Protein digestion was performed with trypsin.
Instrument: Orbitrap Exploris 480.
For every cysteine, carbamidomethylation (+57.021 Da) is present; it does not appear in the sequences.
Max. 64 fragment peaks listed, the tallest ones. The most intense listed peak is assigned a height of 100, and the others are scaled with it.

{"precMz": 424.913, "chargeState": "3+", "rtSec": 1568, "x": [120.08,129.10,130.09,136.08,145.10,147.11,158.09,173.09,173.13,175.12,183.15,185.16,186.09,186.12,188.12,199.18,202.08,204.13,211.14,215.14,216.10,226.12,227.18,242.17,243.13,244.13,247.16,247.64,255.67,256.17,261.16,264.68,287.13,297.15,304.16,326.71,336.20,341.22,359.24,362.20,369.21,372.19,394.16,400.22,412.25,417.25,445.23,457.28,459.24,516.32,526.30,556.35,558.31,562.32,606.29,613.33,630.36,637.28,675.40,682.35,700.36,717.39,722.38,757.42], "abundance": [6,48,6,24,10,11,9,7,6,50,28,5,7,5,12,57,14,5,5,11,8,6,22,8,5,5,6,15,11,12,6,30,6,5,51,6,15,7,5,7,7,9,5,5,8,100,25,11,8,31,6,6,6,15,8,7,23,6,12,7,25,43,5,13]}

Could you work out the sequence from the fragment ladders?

Precursor (3+) at m/z 424.913: neutral mass 1271.717 Da.

y ladder, starting at 19.018 for water plus a proton, read from the C-terminus:
y1 175.12: +156.10 = R
y2 304.16: +129.04 = E
y3 417.25: +113.09 = L/I
y4 516.32: +99.07 = V
y5 630.36: +114.04 = N
y6 717.39: +87.03 = S
Remainder from the last y ion to MH+: 555.33 = a gap that this step does not resolve

b ions read from the N-terminal end; the starting point is a proton (1.007):
b(n) 457.28: +456.27 = a gap that this step does not resolve
b(n) 556.35: +99.07 = V
b(n) 757.42: +201.07 = a gap (could be N + S, in either order)

From these steps alone: [456.27 Da]VSNVLER. L is written for L/I.

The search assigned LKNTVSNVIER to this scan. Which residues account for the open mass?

456.27 Da is LKNT, whose residues add up to 456.270.
Its calculated mass is 1271.720 Da, and the precursor gives 1271.717.

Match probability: 98%
Fragment matches: 158.09 (y(1)-NH3); 175.12 (y(1)); 287.13 (y(2)-NH3); 304.16 (y(2)); 400.22 (y(3)-NH3); 417.25 (y(3)); 457.28 (b(4)); 516.32 (y(4)); 556.35 (b(5)); 613.33 (y(5)-NH3); 630.36 (y(5)); 700.36 (y(6)-NH3); 717.39 (y(6)); 757.42 (b(7))